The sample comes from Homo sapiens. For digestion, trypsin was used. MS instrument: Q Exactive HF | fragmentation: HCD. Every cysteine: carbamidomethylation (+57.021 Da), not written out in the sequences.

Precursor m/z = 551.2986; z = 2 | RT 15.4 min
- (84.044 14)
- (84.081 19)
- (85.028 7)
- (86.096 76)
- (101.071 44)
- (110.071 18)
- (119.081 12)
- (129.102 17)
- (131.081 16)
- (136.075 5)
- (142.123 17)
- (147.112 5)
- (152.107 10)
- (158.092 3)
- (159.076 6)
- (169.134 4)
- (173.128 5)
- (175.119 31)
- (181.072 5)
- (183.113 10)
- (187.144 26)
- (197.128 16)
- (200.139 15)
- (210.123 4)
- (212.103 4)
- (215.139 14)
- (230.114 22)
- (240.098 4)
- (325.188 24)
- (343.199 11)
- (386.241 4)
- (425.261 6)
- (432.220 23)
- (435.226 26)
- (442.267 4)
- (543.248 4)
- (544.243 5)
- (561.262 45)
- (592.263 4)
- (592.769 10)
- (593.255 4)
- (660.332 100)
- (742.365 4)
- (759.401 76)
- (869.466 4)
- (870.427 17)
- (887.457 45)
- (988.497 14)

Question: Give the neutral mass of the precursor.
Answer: 1100.583 Da, i.e. (m/z − 1.00728) × 2.

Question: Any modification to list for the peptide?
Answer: No modification to report.

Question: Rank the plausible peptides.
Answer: {"LTQVVEQER": "firm, 99%"}

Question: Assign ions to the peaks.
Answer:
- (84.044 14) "E-H2O immonium"
- (84.081 19) "?"
- (85.028 7) "?"
- (86.096 76) "L/I immonium"
- (101.071 44) "Q immonium"
- (110.071 18) "?"
- (119.081 12) "?"
- (129.102 17) "?"
- (131.081 16) "?"
- (136.075 5) "?"
- (142.123 17) "?"
- (147.112 5) "?"
- (152.107 10) "?"
- (158.092 3) "y1-NH3"
- (159.076 6) "?"
- (169.134 4) "?"
- (173.128 5) "?"
- (175.119 31) "y1"
- (181.072 5) "?"
- (183.113 10) "?"
- (187.144 26) "a2"
- (197.128 16) "b2-H2O"
- (200.139 15) "?"
- (210.123 4) "?"
- (212.103 4) "internal-TQ-H2O"
- (215.139 14) "b2"
- (230.114 22) "internal-TQ"
- (240.098 4) "?"
- (325.188 24) "b3-H2O"
- (343.199 11) "b3"
- (386.241 4) "?"
- (425.261 6) "?"
- (432.220 23) "y3"
- (435.226 26) "y7-H2O²⁺"
- (442.267 4) "b4"
- (543.248 4) "y4-H2O"
- (544.243 5) "y4-NH3"
- (561.262 45) "y4"
- (592.263 4) "?"
- (592.769 10) "?"
- (593.255 4) "?"
- (660.332 100) "y5"
- (742.365 4) "y6-NH3"
- (759.401 76) "y6"
- (869.466 4) "?"
- (870.427 17) "y7-NH3"
- (887.457 45) "y7"
- (988.497 14) "y8"

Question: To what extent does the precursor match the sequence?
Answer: The calculated m/z comes out at 551.2986, for an error of +0.1 ppm.

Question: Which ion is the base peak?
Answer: At m/z 660.332: y5, corresponding to the last 5 residues (VEQER), charge 1+.

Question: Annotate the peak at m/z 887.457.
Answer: The peak at m/z 887.457 is the ion y7, which here means the last 7 residues (QVVEQER), charge 1+.